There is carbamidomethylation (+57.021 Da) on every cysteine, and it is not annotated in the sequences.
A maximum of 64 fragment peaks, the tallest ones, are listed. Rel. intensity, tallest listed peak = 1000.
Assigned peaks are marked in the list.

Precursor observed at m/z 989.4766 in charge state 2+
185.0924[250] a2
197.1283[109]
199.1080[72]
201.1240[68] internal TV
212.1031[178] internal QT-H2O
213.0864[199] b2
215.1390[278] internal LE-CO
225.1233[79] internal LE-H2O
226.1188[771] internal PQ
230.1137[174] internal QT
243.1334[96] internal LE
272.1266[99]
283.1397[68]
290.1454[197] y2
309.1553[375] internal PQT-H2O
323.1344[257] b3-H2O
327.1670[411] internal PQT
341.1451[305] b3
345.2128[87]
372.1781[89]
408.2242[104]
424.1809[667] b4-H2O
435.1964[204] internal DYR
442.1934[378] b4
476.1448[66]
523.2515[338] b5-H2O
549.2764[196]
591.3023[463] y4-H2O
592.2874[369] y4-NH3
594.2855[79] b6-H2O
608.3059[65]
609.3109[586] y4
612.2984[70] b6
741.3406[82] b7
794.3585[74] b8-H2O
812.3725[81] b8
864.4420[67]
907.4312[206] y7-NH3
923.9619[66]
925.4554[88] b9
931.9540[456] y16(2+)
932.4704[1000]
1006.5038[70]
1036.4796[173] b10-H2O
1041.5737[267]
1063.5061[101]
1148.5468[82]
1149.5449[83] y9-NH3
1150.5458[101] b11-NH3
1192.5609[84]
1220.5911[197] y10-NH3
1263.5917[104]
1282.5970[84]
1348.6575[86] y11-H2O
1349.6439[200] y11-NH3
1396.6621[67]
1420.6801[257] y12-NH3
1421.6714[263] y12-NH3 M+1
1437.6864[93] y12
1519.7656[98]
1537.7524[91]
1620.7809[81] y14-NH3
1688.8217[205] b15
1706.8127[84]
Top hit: DPQTVAEALELSDYRDR
Probability: 99%
Explained intensity: 75%; Backbone bonds with an ion: 11 of 16; Taxon: Leishmania mexicana

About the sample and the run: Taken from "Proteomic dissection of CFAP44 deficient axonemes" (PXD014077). The sample comes from Leishmania mexicana MHOM/GT/2001/U1103. Enzymatic digestion was performed using trypsin. Acquisition: HCD on Q Exactive.